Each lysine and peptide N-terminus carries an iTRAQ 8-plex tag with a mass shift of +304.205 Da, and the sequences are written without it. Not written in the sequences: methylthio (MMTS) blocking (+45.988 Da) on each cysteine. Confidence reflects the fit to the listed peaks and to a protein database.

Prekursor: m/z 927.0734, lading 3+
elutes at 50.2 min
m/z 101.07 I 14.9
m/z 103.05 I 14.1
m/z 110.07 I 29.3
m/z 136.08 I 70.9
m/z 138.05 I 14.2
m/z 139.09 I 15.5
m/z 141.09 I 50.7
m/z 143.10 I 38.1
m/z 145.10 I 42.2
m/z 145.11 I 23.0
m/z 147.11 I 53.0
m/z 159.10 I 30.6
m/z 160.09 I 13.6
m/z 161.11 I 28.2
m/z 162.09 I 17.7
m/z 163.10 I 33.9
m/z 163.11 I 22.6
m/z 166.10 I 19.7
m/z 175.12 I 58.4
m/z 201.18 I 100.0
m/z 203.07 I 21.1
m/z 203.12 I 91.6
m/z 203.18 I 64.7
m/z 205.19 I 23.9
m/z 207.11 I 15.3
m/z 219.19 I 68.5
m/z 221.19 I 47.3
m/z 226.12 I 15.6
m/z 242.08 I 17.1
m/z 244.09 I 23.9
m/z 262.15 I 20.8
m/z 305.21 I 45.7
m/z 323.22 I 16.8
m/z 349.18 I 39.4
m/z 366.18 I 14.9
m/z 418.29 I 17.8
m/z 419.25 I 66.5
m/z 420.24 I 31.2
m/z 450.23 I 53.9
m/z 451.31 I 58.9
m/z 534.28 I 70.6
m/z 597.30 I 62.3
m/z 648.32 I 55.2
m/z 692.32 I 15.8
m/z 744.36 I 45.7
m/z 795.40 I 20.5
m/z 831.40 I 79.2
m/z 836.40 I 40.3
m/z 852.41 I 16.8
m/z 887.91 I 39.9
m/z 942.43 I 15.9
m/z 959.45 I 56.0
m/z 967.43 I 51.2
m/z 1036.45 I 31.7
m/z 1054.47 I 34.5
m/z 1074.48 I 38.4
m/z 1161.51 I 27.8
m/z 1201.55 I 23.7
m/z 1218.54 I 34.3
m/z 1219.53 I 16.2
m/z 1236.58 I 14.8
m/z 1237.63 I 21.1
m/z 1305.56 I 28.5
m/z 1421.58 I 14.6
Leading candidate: N(+0.98)NNFGDSFGTDSGSDQSFFTSSR - 60% / NN(+0.98)NFGDSFGTDSGSDQSFFTSSR - 35%
Localization is not certain.
Protein match: GLIPR1-like protein 1 (GLIPR1L1, A0A0V1ECP8); Location: 111-133; Precursor neutral mass: 2778.198 Da
Labelled peaks, taking the likeliest candidate: 101.07 [immonium Q], 175.12 [y(1)], 262.15 [y(2)], 349.18 [y(3)], 420.24 [b(1)], 450.23 [y(4)], 534.28 [b(2)], 597.30 [y(5)], 648.32 [b(3)], 744.36 [y(6)], 795.40 [b(4)], 831.40 [y(7)], 852.41 [b(5)], 942.43 [y(8)-NH3], 959.45 [y(8)], 967.43 [b(6)], 1036.45 [b(7)-H2O], 1054.47 [b(7)], 1074.48 [y(9)], 1161.51 [y(10)], 1218.54 [y(11)], 1305.56 [y(12)]

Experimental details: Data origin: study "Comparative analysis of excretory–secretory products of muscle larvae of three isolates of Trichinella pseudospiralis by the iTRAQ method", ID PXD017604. The sample material stems from Trichinella pseudospiralis. Sample details: material: excretory-secretory products of muscle larvae; time: muscle larva stage; isolates mixed: USA, Australia, Russia (2 channels each). Digestion: trypsin. Spectra from Q Exactive.